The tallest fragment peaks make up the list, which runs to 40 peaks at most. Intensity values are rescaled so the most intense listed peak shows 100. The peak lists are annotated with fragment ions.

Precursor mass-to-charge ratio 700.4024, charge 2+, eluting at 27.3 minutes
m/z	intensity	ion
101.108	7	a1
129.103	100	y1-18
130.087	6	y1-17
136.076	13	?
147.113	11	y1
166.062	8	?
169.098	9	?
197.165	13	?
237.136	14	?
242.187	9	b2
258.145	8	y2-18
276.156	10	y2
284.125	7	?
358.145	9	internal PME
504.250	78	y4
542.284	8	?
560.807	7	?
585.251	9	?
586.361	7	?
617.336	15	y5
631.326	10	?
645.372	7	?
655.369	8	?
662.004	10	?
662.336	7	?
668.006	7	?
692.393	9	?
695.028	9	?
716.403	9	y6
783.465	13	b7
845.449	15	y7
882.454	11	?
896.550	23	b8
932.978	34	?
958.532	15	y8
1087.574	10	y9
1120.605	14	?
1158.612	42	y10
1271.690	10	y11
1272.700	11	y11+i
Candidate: KIAELEVLPMEK
Estimated probability: 99%
Other possibilities: none
PTMs: none
Formula: C63H110N14O19S
Calculated mass: 1398.7792 Da
Stretches of unproven order: P9-M10

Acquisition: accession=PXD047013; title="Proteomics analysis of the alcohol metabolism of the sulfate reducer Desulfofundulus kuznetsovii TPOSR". The sample was taken from Desulfofundulus sp. TPOSR. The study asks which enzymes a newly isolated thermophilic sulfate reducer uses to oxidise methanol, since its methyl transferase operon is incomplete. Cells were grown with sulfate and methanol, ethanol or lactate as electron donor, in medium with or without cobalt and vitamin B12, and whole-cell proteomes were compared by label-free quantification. Digested with trypsin. Acquired on Orbitrap Exploris 480 with HCD.